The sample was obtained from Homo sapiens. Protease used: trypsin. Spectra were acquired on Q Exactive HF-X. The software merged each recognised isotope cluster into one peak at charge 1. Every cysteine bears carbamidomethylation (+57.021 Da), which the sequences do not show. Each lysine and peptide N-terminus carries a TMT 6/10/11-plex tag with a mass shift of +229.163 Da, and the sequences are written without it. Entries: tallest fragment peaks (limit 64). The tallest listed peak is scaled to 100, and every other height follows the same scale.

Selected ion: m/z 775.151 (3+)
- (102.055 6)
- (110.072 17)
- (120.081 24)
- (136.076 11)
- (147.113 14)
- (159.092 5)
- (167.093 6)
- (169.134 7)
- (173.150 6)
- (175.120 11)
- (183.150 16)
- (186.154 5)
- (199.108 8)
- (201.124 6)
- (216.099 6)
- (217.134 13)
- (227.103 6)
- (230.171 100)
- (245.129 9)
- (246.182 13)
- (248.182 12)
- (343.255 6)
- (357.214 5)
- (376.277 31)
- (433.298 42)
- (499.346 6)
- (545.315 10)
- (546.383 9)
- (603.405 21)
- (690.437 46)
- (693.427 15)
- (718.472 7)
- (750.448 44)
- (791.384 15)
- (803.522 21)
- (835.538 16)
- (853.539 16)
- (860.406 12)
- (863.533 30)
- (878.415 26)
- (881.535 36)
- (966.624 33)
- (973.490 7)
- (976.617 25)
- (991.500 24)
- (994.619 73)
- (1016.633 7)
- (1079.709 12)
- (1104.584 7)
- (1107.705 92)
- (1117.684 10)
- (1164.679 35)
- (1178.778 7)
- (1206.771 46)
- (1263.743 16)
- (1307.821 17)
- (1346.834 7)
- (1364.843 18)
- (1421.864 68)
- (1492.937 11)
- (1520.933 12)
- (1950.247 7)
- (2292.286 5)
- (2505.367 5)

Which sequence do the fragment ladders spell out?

Since the precursor at m/z 775.151 has charge 3+, its neutral mass is 2322.431 Da.

From a start of water plus a proton (19.018), the y ions read from the C-terminal end:
y1 376.277: +357.259 = K(+229.16)
y2 433.298: +57.021 = G
y3 546.383: +113.085 = L/I
y4 603.405: +57.022 = G
y5 690.437: +87.032 = S
y6 803.522: +113.085 = L/I
y? 1016.633: +213.111 = maybe G + R, or N + V; order not shown
y? 1117.684: +101.051 = T
Subtract the last y ion from the whole peptide (MH+): 1205.75 = residues left unassigned

Here is the b series, read from the N-terminus and starting from a proton (1.007):
b2 718.472: +717.465 = maybe K(+229.16) + M, after taking off the terminal +229.16; order not shown
b3 881.535: +163.063 = Y
b4 994.619: +113.084 = L/I
b5 1107.705: +113.086 = L/I
b6 1206.771: +99.066 = V
b7 1307.821: +101.050 = T
b8 1364.843: +57.022 = G
b9 1421.864: +57.021 = G
b10 1520.933: +99.069 = V

The steps fix [717.465]YLLVTGGVLSGLGK, where a mass stands for residues that they leave open. Any L could be I.

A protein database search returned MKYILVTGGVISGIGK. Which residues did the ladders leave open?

[TMT6plex]-MK[TMT6plex] accounts for the 717.465 gap (calc. 717.461).
The whole peptide comes to 2322.432 Da, against 2322.431 measured.

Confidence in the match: confident
Assigned peaks: {"230.171": "tag ion", "1107.705": "b5", "994.619": "b4", "1421.864": "b9", "690.437": "y5", "1206.771": "b6", "433.298": "y2", "881.535": "b3", "966.624": "a4", "376.277": "y1", "863.533": "b3-H2O", "976.617": "b4-H2O", "603.405": "y4", "803.522": "y6", "1364.843": "b8", "1307.821": "b7", "853.539": "a3", "1520.933": "b10", "1079.709": "a5", "136.076": "immonium Y", "1492.937": "a10", "1117.684": "y10", "546.383": "y3", "1178.778": "a6", "1016.633": "y9", "718.472": "b2", "1346.834": "b8-H2O", "216.099": "int(TGG)", "201.124": "int(VT)", "357.214": "int(GVIS)"}